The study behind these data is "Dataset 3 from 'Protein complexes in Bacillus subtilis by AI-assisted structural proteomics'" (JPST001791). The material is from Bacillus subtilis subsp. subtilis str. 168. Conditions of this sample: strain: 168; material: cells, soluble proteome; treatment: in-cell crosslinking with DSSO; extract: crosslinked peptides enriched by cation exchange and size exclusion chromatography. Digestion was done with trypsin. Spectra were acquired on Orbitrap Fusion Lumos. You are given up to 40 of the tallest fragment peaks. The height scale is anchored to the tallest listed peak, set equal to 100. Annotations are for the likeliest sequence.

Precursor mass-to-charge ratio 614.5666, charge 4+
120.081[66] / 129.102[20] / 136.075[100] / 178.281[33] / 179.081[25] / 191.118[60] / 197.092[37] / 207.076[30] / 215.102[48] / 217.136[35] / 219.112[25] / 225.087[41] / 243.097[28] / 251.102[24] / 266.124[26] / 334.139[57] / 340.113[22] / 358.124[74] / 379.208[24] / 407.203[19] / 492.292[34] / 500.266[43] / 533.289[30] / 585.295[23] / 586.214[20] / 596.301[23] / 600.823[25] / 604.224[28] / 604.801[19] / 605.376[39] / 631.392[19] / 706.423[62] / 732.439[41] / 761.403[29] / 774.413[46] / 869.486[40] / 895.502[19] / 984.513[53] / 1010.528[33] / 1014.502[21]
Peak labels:
774.413,y6
500.266,y8^2 +PQ
129.102,y1-H2O
217.136,a2
120.081,immonium F
First choice: IMLDAVFNHIGSASPQWQDVVK
Reliability: low